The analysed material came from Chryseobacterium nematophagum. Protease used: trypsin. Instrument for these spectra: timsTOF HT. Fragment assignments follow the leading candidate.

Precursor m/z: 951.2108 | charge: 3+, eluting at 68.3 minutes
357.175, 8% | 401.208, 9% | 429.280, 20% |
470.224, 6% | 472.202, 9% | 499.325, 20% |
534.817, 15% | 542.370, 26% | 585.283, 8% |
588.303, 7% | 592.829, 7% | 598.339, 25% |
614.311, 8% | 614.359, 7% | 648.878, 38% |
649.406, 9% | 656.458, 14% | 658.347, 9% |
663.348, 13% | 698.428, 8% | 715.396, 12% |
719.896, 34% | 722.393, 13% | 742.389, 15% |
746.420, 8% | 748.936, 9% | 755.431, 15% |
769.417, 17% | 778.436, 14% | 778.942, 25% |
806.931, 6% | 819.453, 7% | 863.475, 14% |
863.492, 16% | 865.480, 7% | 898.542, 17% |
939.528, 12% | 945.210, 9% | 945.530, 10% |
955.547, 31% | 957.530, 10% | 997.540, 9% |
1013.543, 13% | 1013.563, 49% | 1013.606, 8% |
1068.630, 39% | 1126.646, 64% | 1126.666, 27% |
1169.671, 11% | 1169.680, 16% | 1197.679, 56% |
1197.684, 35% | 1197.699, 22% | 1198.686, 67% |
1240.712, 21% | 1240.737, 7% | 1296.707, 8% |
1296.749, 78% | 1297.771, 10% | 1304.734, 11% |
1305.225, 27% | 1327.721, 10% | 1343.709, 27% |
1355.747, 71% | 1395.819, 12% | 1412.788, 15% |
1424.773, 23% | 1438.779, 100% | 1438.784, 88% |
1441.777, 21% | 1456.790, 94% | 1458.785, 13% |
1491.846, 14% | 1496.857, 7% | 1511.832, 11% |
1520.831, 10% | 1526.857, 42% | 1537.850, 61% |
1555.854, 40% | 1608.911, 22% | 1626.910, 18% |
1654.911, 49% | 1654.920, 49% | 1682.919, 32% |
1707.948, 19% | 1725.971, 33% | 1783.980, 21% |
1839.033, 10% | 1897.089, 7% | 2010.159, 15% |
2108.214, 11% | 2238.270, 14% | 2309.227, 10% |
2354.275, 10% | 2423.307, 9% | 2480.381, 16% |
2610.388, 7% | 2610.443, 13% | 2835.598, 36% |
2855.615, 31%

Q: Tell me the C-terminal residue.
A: Lysine, i.e. K.

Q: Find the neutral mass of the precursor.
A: 2850.611 Da. Working: subtract the proton mass 1.00728 from the m/z, then multiply by 3.

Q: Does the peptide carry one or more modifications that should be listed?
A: The answer is no.

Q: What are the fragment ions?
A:
- 429.280: y4
- 542.370: y5
- 898.542: y8
- 1013.563: y9
- 1126.646: y10
- 1197.684: y11
- 1296.749: y12
- 648.878: y12^2
- 1395.819: y13
- 698.428: y13^2
- 1496.857: y14
- 748.936: y14^2
- 1682.919: y16
- 1783.980: y17
- 1897.089: y18
- 2010.159: y19
- 2238.270: y21
- 2610.443: y24
- 499.325: b4
- 614.359: b5
- 955.547: b8
- 1068.630: b9
- 534.817: b9^2
- 1169.680: b10
- 1240.712: b11
- 1355.747: b12
- 1456.790: b13
- 1555.854: b14
- 778.436: b14^2
- 1654.920: b15
- 1725.971: b16
- 863.492: b16^2
- 1839.033: b17
- 2423.307: b22
- 2480.381: b23
- 1304.734: b24^2
- 1296.707: y24-H2O^2
- 1438.779: b13-H2O
- 719.896: b13-H2O^2
- 1537.850: b14-H2O
- 769.417: b14-H2O^2
- 819.453: b15-NH3^2
- 1707.948: b16-H2O
- 945.210: precursor-H2O^3
- 945.530: precursor-NH3^3
- 357.175: int NEI
- 472.202: int IDNE
- 778.942: b14^2 M+1
- 1305.225: b24^2 M+1

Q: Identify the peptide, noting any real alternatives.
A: KLEKDEVLITADTVVAIDNEILGKPK (prob. 99%)

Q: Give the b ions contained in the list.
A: b4, b5, b8, b9, b10, b11, b12, b13, b14, b15, b16, b17, b22, b23 and b24.

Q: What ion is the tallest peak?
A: m/z: 1438.779 | Ion: b13-H2O | Description: the first 13 residues (KLEKDEVLITADT), charge 1+ after loss of water

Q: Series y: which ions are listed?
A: y4, y5, y8, y9, y10, y11, y12, y13, y14, y16, y17, y18, y19, y21 and y24.